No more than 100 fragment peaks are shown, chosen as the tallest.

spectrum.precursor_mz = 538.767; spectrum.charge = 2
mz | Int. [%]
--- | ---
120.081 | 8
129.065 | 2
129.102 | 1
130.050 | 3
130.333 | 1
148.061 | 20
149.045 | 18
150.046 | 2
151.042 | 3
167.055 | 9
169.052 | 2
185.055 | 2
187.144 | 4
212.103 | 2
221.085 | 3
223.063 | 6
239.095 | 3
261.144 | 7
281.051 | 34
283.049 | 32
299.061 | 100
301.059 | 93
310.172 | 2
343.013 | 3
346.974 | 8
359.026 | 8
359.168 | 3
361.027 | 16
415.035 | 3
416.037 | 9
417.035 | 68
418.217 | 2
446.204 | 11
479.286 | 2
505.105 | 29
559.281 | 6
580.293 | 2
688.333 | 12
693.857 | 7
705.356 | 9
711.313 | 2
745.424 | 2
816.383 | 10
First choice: SPNFLEQLE - high, 90%
Modified residues: none | Formula: C48H73N11O17 | Monoisotopic mass: 1075.5186 Da | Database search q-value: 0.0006
Explained peaks: 120.081 (immonium F), 130.050 (y1-H2O), 148.061 (y1), 261.144 (y2), 446.204 (b4), 559.281 (b5), 688.333 (b6), 816.383 (b7)

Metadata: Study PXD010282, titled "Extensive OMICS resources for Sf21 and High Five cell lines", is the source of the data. Species listed for the study: Spodoptera frugiperda and Trichoplusia ni. Proteins were digested with trypsin. Fragments with a clear isotope pattern were recalculated as singly charged ions.